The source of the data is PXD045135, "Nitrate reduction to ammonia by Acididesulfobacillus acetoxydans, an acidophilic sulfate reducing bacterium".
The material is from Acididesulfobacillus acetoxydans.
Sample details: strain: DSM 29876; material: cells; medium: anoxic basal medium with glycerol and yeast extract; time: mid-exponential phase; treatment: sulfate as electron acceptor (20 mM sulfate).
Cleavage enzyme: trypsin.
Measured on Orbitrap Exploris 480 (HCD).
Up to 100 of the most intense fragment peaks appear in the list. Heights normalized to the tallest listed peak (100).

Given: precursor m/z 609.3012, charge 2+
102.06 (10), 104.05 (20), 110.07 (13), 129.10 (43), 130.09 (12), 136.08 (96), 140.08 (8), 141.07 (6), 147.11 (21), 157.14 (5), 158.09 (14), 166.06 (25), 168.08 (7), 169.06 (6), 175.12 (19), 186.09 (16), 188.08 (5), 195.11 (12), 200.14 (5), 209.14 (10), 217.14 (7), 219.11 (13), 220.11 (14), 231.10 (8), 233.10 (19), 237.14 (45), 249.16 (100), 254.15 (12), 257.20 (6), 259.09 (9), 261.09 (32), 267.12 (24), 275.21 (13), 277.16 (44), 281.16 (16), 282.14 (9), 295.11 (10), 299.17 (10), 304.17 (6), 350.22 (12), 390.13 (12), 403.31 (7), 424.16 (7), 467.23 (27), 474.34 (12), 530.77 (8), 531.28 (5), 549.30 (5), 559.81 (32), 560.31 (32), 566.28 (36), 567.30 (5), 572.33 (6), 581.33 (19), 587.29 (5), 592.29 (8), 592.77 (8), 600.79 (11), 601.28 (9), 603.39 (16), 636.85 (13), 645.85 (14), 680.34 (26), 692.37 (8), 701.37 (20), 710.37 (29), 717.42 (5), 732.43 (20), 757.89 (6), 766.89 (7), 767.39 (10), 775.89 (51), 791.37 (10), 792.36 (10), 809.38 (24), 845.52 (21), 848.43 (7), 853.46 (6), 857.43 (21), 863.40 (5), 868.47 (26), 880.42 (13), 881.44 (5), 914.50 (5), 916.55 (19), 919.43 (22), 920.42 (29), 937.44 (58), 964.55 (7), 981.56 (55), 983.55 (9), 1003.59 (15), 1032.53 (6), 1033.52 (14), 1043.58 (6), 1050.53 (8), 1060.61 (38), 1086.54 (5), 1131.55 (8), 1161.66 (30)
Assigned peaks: none
Leading candidate: no confident match